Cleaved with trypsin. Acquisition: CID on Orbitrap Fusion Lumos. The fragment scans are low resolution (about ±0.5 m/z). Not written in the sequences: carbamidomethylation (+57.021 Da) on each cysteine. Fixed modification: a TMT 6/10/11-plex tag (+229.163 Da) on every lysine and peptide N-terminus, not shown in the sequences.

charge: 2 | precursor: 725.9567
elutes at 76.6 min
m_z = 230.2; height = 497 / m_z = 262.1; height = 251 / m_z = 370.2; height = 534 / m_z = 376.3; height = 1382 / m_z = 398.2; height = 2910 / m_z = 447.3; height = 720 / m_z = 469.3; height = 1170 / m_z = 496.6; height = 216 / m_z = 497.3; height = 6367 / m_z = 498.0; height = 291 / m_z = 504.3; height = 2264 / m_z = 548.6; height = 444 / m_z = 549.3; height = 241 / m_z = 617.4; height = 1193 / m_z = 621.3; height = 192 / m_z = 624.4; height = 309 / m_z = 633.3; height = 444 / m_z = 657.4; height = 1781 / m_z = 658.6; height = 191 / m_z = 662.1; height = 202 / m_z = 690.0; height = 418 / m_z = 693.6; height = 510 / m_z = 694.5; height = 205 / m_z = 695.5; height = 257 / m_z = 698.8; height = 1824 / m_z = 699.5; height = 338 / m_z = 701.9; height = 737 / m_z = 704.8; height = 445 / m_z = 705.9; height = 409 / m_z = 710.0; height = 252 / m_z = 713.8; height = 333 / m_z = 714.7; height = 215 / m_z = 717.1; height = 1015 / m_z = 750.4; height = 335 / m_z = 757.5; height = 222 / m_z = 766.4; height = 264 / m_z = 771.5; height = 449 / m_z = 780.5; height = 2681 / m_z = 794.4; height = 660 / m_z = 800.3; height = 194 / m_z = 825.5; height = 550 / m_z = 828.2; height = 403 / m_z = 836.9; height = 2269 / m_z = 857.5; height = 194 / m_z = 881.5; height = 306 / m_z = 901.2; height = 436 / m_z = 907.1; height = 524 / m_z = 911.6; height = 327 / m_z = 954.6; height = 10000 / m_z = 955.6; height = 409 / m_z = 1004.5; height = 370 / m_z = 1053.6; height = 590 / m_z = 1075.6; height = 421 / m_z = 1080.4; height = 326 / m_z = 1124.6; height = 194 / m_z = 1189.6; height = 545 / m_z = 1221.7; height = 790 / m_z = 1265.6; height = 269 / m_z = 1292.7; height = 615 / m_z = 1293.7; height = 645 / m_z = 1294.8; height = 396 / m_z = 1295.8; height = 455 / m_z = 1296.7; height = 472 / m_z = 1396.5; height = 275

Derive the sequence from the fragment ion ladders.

With a charge of 2+, the precursor at m/z 725.9567 amounts to 1449.899 Da as a neutral molecule.

y ladder, read from the C-terminal end, beginning with water plus a proton (19.018):
y1 376.3: +357.3 = K(+229.16)
y2 447.3: +71.0 = A
y4 657.4: +210.1 = tentatively L/I + P, order unknown
y6 857.5: +200.1 = tentatively A + E, or L/I + S, or T + V, order unknown
y7 954.6: +97.1 = P
y8 1053.6: +99.0 = V
y9 1124.6: +71.0 = A
What remains between the final y ion and the whole peptide (MH+)? 326.3 = P with the terminal +229.16

b series | from N-terminus | start H+ (1.007):
b2 398.2: +397.2 = tentatively A + P, after taking off the terminal +229.16, order unknown
b3 497.3: +99.1 = V
b 794.4: +297.1 = tentatively C(+57.02) + H, order unknown
b 1004.5: +210.1 = tentatively L/I + P, order unknown
b 1075.6: +71.1 = A
How far from the last b ion to MH+ minus water? 357.3 = K(+229.16)

These singly charged ions give only part of the sequence: PAVP<200.1><210.1>AK.

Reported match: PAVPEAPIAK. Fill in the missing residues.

The gap of 200.1 is EA, calculated 200.080.
The gap of 210.1 is PI, calculated 210.137.
Its calculated mass is 1449.896 Da, and the precursor gives 1449.899.

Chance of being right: 99%
Ions assigned:
376.3 → y1
447.3 → y2
657.4 → y4
857.5 → y6
954.6 → y7
1053.6 → y8
1124.6 → y9
398.2 → b2
497.3 → b3
794.4 → b6
1004.5 → b8
1075.6 → b9
370.2 → a2
469.3 → a3
695.5 → a5
717.1 → p-H2O(2+)
658.6 → y4+i
955.6 → y7+i